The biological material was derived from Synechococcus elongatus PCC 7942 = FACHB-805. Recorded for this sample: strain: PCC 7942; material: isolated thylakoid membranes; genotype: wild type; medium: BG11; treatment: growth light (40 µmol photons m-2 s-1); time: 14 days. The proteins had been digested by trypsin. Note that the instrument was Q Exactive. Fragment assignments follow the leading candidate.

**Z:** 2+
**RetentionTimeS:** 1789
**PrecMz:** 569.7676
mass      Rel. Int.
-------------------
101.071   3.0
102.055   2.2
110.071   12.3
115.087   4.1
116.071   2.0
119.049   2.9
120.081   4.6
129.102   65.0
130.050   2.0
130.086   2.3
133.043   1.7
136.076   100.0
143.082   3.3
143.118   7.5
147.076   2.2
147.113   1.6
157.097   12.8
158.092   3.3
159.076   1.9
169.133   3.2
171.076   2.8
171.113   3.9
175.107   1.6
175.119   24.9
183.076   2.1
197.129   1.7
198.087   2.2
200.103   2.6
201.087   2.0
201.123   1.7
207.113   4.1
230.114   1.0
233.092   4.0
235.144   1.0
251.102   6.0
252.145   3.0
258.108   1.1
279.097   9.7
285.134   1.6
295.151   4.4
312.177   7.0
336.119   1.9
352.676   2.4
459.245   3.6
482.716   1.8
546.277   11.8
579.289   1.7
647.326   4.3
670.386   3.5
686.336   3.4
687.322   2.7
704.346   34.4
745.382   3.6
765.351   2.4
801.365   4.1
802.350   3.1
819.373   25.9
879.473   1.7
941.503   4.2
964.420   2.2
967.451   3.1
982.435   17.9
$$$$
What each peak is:
* 175.12 = y1 +R
* 312.18 = y2 +H
* 459.25 = y3 +F
* 546.28 = y4 +S
* 647.33 = y5 +T
* 704.35 = y6 +G
* 352.68 = y6 2+
* 819.37 = y7 +D
* 982.44 = y8 +Y
* 157.10 = b2 +GV
* 964.42 = b9
* 482.72 = b9 2+
* 158.09 = y1-NH3
* 295.15 = y2-NH3
* 686.34 = y6-H2O
* 687.32 = y6-NH3
* 801.37 = y7-H2O
* 802.35 = y7-NH3
* 129.10 = a2
* 159.08 = int GT
* 251.10 = int YD-CO
* 279.10 = int YD
* 285.13 = int FH
* 336.12 = int YDG
* 110.07 = imm H
* 120.08 = imm F
* 136.08 = imm Y
Candidate sequences: {"GVYDGTSFHR": "confident, 99%"}
Modifications: none | Formula: C50H71N15O16 | Calculated monoisotopic mass: 1137.5203 Da | Mass error: +0.3 ppm | Explained intensity: 80% | Bond coverage: 8 of 9 | From protein: Peptidyl-prolyl cis-trans isomerase (Synpcc7942_0653, Q31QI4) | Location: 89-98 | Organism: Synechococcus elongatus | Measured neutral mass: 1137.521 Da | Stretches of unproven order: G1-V2